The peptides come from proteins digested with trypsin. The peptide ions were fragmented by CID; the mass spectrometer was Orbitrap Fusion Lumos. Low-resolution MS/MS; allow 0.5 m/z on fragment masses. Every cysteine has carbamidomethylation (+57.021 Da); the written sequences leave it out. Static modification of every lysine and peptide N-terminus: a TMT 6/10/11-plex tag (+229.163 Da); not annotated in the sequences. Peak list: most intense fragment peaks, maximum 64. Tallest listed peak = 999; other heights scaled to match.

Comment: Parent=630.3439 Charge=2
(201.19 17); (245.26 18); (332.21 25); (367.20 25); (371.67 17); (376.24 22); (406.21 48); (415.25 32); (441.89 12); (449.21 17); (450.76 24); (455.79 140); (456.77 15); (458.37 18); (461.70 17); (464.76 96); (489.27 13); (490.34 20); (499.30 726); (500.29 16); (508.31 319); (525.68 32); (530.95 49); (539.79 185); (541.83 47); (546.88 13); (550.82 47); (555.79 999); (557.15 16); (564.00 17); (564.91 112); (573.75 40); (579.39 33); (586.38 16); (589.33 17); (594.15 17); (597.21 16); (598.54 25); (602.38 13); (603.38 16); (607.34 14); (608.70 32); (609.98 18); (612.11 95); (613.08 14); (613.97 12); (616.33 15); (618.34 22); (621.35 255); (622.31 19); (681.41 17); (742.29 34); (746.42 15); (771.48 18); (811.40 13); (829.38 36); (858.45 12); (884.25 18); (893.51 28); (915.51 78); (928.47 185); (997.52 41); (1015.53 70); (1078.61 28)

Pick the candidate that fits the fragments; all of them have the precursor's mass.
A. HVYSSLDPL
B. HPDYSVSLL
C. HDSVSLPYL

Option B, HPDYSVSLL. Matched ions (b and y): 5 for A, 15 for B and 3 for C.

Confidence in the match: confident
Fragment assignments:
332.21 y3
893.51 y8
367.20 b1
579.39 b3
742.29 b4
829.38 b5
415.25 b5^2
928.47 b6
464.76 b6^2
1015.53 b7
508.31 b7^2
564.91 b8^2
455.79 b6-18^2
997.52 b7-18
499.30 b7-18^2
555.79 b8-18^2
621.35 p-18^2